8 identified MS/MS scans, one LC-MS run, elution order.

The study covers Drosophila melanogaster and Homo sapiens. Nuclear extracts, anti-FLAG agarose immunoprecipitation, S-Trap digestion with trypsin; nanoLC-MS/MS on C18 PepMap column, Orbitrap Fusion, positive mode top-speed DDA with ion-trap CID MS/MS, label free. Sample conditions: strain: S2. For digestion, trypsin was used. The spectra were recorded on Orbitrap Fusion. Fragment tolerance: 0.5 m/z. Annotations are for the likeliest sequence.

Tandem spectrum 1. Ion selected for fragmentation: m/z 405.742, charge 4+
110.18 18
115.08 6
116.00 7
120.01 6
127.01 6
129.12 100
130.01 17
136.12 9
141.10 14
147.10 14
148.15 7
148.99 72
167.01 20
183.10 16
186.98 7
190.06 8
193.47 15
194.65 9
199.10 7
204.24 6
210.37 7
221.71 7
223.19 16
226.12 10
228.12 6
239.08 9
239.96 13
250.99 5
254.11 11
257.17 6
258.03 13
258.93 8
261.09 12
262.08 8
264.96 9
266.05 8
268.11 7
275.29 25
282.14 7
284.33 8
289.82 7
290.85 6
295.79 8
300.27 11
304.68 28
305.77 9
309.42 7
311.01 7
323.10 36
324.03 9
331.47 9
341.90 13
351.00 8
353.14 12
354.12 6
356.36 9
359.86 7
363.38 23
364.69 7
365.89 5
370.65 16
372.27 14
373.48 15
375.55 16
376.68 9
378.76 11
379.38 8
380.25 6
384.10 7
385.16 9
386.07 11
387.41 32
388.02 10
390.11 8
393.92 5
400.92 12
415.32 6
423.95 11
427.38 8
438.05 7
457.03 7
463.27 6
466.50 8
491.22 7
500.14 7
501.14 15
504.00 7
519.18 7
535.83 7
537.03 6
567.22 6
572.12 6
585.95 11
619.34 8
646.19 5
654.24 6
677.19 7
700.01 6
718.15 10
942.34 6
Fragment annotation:
147.10 → y1 +K
275.29 → y2 +K
519.18 → y4 +DE
387.41 → y7(2+) +PGT
942.34 → y9 +PA
535.83 → y10(2+) +K
390.11 → y11(3+) +P
228.12 → b2 +KV
356.36 → b3 +K
423.95 → b8(2+)
129.12 → y1-18
501.14 → b10(2+) or y4-18
Peptide call: KVKPPKPAPGTDEKK - 99%
Mods: none

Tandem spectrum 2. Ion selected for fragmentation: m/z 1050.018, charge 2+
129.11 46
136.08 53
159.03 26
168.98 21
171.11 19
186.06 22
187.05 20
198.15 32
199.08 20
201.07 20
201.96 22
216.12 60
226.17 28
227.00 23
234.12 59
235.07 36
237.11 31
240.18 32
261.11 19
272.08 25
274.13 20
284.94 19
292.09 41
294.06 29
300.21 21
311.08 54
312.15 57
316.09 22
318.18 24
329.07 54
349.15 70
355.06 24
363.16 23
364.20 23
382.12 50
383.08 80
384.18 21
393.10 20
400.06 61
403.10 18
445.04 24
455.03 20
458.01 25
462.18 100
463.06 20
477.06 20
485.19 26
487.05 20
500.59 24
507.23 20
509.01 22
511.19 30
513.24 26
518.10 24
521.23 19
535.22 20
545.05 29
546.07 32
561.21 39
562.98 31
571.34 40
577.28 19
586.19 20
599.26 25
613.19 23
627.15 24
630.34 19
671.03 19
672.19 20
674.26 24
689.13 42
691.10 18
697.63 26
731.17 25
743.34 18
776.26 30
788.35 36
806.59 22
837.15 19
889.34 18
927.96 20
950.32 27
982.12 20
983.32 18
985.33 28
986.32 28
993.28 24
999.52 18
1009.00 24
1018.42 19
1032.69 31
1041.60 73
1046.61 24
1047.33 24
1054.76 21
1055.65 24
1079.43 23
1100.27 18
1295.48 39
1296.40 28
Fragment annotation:
234.12 → y2 +SK
349.15 → y3 +D
462.18 → y4 +L
561.21 → y5 +V
689.13 → y6 +Q
950.32 → y8 +NF
1079.43 → y9 +E
1295.48 → y11 +SE
216.12 → b2 +QS
329.07 → b3 +L
400.06 → b4 +A
562.98 → b5 +Y
691.10 → b6 +Q
129.11 → y1-18
311.08 → b3-18
312.15 → b3-17
382.12 → b4-18
383.08 → b4-17
545.05 → b5-18
546.07 → b5-17
674.26 → b6-17
535.22 → a5
136.08 → immonium Y
384.18 → b4-17+i
463.06 → y4+i
1296.40 → y11+i
Peptide call: QSLAYQLSEENFQVLDSK - 99%
Mods: none

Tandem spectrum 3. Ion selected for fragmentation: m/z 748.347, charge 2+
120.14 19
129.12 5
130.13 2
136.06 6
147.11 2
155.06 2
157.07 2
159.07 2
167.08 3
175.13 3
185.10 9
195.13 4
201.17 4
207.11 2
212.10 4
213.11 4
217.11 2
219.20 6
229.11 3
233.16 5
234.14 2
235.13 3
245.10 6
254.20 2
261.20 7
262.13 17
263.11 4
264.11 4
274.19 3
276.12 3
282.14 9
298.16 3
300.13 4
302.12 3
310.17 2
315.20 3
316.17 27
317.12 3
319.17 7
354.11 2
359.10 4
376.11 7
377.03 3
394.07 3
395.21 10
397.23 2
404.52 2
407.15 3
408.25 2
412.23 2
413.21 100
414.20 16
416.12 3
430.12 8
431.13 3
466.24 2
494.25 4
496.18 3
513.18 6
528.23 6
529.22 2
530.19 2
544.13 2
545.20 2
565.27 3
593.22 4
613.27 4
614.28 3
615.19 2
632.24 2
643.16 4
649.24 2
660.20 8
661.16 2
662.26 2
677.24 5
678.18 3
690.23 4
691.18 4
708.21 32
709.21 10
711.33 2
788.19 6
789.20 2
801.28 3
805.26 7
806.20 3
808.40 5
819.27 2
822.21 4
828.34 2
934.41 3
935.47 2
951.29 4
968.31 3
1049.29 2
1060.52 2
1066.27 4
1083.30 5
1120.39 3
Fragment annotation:
219.20 → y2 +SL
316.17 → y3 +P
413.21 → y4 +P
528.23 → y5 +D
819.27 → y7 +QY
262.13 → b2 +FN
376.11 → b3 +N
530.19 → b5 +PG
677.24 → b6 +F
805.26 → b7 +Q
968.31 → b8 +Y
298.16 → y3-18
395.21 → y4-18
245.10 → b2-17
359.10 → b3-17
513.18 → b5-17
660.20 → b6-17
136.06 → immonium Y
377.03 → b3+i
414.20 → y4+i
529.22 → y5+i
661.16 → b6-17+i
806.20 → b7+i
Peptide call: FNNPGFQYDPPSL - 99%
Mods: none

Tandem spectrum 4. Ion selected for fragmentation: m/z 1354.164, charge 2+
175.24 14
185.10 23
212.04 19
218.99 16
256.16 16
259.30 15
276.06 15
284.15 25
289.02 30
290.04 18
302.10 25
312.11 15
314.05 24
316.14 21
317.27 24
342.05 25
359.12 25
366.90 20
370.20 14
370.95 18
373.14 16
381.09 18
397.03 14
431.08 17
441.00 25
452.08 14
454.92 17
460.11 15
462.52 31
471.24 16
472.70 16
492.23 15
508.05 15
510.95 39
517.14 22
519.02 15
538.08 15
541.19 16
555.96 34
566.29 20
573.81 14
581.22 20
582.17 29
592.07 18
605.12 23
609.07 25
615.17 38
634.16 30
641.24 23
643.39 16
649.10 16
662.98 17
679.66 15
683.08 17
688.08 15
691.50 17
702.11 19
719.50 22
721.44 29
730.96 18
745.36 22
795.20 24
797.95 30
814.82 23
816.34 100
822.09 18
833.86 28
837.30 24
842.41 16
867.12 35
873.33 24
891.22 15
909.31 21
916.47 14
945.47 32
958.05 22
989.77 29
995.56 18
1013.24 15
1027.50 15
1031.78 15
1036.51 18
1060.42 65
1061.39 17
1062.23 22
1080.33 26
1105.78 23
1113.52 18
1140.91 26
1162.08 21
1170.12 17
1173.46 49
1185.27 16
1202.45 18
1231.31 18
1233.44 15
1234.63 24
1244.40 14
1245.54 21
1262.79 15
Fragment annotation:
290.04 → y2 +DR
517.14 → y4 +NL
816.34 → y7 +PTT
945.47 → y8 +E
1060.42 → y9 +D
1173.46 → y10 +L
1244.40 → y11 +A
837.30 → y15(2+)
1170.12 → y21(2+)
185.10 → b2 +LA
581.22 → b6-18
1061.39 → y9+i
Peptide call: LALAETFSSNC(+57.02)GVLALDEPTTNLDR - 99%
Mods: carbamidomethylation on C11

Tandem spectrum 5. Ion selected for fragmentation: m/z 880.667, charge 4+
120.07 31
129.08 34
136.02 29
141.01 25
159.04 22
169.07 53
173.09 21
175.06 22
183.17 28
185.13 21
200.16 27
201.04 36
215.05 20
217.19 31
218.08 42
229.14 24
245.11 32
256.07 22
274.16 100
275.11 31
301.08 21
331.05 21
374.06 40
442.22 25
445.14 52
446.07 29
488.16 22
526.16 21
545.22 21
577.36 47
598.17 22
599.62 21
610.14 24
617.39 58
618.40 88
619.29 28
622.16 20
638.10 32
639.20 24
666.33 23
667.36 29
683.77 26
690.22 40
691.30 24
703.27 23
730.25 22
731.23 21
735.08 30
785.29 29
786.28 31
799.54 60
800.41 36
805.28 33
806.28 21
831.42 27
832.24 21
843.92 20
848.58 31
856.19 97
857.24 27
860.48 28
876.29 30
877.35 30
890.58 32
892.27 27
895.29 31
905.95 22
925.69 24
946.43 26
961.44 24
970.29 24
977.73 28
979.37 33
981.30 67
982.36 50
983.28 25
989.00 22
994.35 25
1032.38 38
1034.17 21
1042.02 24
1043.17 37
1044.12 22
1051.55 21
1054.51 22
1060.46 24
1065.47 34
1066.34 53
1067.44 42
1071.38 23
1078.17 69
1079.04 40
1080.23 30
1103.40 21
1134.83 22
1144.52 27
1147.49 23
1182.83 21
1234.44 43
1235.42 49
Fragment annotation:
175.06 → y1 +R
274.16 → y2 +V
577.36 → y5 +TSD
690.22 → y6 +L
805.28 → y7 +D
892.27 → y8 +S
979.37 → y9 +S
1066.34 → y10 +S
1234.44 → y12 +PA
638.10 → b5
785.29 → b6 +F
981.30 → b8 +PV
799.54 → b13(2+)
977.73 → b16(2+) +LPF
1078.17 → b18(2+) +EA
256.07 → y2-18
1060.46 → b9-18
876.29 → prec-18(4+)
120.07 → immonium F
136.02 → immonium Y
691.30 → y6+i
806.28 → y7+i
982.36 → b8+i
1067.44 → y10+i
Peptide call: SYHHLFPVPNFEELPFEAMPASSSDLTSDVR - 99%
Mods: none

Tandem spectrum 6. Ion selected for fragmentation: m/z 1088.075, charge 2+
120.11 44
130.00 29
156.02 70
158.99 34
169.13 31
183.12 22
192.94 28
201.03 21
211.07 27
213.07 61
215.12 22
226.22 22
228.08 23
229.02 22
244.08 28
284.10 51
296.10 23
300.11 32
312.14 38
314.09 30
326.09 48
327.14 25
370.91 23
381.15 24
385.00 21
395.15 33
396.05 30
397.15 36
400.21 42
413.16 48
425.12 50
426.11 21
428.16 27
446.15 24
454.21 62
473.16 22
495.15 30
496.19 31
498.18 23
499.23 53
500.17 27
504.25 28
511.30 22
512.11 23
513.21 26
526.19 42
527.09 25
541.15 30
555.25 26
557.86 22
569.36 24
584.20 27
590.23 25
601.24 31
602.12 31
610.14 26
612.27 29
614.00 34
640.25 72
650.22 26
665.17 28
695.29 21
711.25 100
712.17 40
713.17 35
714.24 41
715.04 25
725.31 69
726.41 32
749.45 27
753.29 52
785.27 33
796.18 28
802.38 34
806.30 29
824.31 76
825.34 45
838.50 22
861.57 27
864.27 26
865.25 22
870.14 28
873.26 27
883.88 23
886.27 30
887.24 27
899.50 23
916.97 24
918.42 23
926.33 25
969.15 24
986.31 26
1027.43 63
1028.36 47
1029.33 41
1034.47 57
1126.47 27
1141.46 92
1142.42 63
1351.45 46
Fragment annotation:
156.02 → y1 +H
454.21 → y4 +NAL
601.24 → y5 +F
714.24 → y6 +L
886.27 → y8 +GD
1141.46 → y11 +PSA
1351.45 → y13 +PL
211.07 → b2 +LP
326.09 → b3 +D
425.12 → b4 +V
526.19 → b5 +T
640.25 → b7 +GG
753.29 → b8 +L
824.31 → b9 +A
1034.47 → b11 +PL
584.20 → y5-17
192.94 → b2-18
806.30 → b9-18
183.12 → a2
397.15 → a4
498.18 → a5
555.25 → a6
612.27 → a7
725.31 → a8
120.11 → immonium F
825.34 → b9+i
1142.42 → y11+i
Peptide call: LPDVTGGLAPLPSAGDLFNALH - 99%
Mods: none

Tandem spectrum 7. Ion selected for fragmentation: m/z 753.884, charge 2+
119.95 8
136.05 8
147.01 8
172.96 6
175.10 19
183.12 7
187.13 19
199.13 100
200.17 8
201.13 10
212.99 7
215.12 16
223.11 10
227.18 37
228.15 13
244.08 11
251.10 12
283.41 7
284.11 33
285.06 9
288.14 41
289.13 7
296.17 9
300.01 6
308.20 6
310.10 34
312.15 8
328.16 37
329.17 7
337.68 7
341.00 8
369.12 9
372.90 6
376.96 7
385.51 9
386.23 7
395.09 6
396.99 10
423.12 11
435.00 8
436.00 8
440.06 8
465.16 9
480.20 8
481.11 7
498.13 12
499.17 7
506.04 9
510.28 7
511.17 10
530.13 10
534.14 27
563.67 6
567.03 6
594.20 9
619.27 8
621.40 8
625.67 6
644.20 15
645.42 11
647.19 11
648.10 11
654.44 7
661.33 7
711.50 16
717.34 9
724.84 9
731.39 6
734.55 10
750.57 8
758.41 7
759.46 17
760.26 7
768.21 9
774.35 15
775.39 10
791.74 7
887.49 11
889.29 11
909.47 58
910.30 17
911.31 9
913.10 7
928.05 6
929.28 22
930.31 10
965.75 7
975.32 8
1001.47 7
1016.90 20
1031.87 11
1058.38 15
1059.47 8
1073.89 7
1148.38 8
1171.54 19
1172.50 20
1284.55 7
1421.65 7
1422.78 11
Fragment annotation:
175.10 → y1 +R
288.14 → y2 +L
530.13 → y4 +EL
661.33 → y5 +M
774.35 → y6 +L
887.49 → y7 +L
1001.47 → y8 +N
172.96 → b2 +DG
244.08 → b3 +A
506.04 → b5 +DF
644.20 → y5-17
341.00 → b4-18
119.95 → immonium F
775.39 → y6+i
Peptide call: DGADFNLLMELLR - 90%
Mods: none

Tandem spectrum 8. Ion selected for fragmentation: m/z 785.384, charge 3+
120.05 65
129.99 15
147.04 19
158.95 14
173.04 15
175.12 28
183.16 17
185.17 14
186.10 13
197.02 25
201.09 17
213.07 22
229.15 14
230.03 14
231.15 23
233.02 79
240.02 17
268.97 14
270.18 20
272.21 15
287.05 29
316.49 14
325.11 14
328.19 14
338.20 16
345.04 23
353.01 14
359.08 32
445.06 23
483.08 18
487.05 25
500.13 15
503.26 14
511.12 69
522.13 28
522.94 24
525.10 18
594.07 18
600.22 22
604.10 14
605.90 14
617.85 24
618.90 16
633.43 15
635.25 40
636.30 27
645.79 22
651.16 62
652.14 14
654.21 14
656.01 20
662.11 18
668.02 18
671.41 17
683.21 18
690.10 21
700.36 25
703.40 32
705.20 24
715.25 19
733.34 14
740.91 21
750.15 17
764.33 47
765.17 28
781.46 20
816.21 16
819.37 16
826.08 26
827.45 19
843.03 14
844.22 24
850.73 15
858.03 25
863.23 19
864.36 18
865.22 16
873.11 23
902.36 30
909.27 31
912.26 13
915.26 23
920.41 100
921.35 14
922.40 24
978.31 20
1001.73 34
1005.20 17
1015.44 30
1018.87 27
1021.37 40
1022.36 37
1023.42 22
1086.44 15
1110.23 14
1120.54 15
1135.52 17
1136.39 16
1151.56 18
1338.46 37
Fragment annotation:
175.12 → y1 +R
522.13 → y4 +SME
651.16 → y5 +E
764.33 → y6 +L
920.41 → y8 +GV
1021.37 → y9 +T
511.12 → y9(2+)
1120.54 → y10 +V
819.37 → y15(2+)
359.08 → b7(2+)
1135.52 → b11
617.85 → b12(2+) +V
287.05 → y2-17
902.36 → y8-18
863.23 → y7 or y16(2+)
120.05 → immonium F
652.14 → y5+i
765.17 → y6+i
921.35 → y8+i
Peptide call: GSPDC(+57.02)LSGLTFVVTGVLESMER - 90%
Mods: carbamidomethylation on C5